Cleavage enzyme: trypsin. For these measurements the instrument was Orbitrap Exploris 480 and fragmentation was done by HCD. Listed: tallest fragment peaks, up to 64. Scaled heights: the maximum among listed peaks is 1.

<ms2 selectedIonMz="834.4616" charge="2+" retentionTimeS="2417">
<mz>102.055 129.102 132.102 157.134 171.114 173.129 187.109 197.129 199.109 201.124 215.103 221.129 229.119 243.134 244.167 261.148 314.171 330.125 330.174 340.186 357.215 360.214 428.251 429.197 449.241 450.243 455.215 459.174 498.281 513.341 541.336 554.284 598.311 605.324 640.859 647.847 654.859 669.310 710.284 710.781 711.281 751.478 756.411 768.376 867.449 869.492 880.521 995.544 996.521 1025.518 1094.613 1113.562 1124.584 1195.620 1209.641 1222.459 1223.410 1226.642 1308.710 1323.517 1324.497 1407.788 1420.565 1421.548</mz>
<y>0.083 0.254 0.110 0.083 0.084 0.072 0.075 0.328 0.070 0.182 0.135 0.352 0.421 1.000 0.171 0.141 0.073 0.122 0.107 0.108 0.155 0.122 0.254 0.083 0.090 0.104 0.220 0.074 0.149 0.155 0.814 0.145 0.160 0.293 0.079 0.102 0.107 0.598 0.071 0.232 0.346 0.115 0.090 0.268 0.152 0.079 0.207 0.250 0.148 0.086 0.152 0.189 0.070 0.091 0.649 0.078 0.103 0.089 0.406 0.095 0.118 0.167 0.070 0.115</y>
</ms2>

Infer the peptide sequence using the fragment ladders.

The precursor's neutral mass is 1666.909 Da, given m/z 834.4616 and charge 2+.

y series, read from the C-terminus, beginning at water plus a proton (19.018):
y1 132.102: +113.084 = L/I
y2 261.148: +129.046 = E
y3 360.214: +99.066 = V
Intact peptide (MH+) less the final y ion: 1307.70 = a gap, not read here

Reading the b ions from the N-terminus, with a proton (1.007) as the start:
b? 428.251: +427.244 = a gap, not read here
b? 541.336: +113.085 = L/I
b? 751.478: +210.142 = maybe L/I + P; order not shown
b? 880.521: +129.043 = E
b? 995.544: +115.023 = D
b? 1094.613: +99.069 = V
b? 1209.641: +115.028 = D
b? 1308.710: +99.069 = V
b? 1407.788: +99.078 = V
The gap from the last b ion to the whole peptide (MH+, less water) is 242.12, which corresponds to maybe E + L/I, or N + Q; order not shown

Putting the steps together: [427.244 Da]L[210.142 Da]EDVDVVEL. This is not a full sequence. I and L are not distinguished.

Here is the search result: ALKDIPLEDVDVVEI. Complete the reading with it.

427.244 Da is ALKD, whose residues add up to 427.243.
210.142 Da is PL, whose residues add up to 210.137.
Whole peptide: calculated 1666.903 Da, measured 1666.909.

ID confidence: 99%
Peak labels:
ion	m/z
immonium E	102.055
y1	132.102
a2	157.134
int(DV-CO)	187.109
int(DI-CO)	201.124
int(DV)	215.103
int(DI)	229.119
y2-H2O	243.134
y2	261.148
int(VDV)	314.171
int(PLE)	340.186
int(LKD)	357.215
y3	360.214
b4	428.251
int(DVDV)	429.197
int(PLED)	455.215
int(EDVD)	459.174
b9(2+)	498.281
a5	513.341
b5	541.336
int(PLEDV)	554.284
b11(2+)	605.324
b12(2+)	654.859
int(PLEDVD)	669.310
b7	751.478
b8	880.521
b9	995.544
b10	1094.613
b11	1209.641
b12	1308.710
b13	1407.788